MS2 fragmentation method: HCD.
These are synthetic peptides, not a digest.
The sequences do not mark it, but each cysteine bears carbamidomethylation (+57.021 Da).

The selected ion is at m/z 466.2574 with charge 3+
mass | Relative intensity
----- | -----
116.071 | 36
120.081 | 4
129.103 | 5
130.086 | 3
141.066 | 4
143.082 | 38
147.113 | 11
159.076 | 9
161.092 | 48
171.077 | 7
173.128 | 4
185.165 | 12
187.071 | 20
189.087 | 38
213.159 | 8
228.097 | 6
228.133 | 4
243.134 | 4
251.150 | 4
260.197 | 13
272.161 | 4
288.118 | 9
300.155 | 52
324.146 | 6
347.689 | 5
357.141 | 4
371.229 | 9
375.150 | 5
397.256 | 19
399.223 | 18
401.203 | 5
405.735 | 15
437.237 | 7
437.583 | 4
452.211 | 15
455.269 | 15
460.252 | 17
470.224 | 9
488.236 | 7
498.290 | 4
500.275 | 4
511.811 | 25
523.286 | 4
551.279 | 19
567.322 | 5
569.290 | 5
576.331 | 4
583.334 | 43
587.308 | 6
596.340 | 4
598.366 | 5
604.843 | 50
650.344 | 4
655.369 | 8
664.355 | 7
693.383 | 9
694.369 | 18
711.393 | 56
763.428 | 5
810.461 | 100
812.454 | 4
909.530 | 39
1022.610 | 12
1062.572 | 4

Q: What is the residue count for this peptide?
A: The peptide is 12 residues long.

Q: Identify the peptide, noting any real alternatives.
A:
1. STGELVVQWHLK	99%

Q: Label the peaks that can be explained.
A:
y6	810.46
y5	711.39
internal-GEL	300.16
y10++	604.84
a2	161.09
y4	583.33
y7	909.53
b2	189.09
y8++	511.81
internal-GE	187.07
y3	397.26
y5-NH3	694.37
internal-GELV	399.22
precursor-H2O+++	460.25
y6++	405.74
y7++	455.27
y2	260.20
internal-LV-CO	185.17
y8	1022.61
y1	147.11
internal-TG	159.08
internal-TGE	288.12
b5-H2O	470.22
y11++	655.37
internal-LV	213.16
b2-H2O	171.08
b5	488.24
b3-H2O	228.10
b6	587.31
internal-WH	324.15
y9-H2O++	567.32
internal-TGEL	401.20
b10++	569.29
y5-NH3++	347.69
b4	375.15
y1-H2O	129.10
y9++	576.33
b4-H2O	357.14
internal-VQ	228.13
internal-TG-H2O	141.07
internal-HL	251.15
internal-EL	243.13
y1-NH3	130.09

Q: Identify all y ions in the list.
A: y1, y2, y3, y4, y5, y6, y7, y8, y9, y10 and y11.

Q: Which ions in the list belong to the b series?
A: b2, b4, b5, b6 and b10.

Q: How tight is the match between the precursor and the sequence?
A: m/z calculated: 466.2576. Resulting error: -0.5 ppm.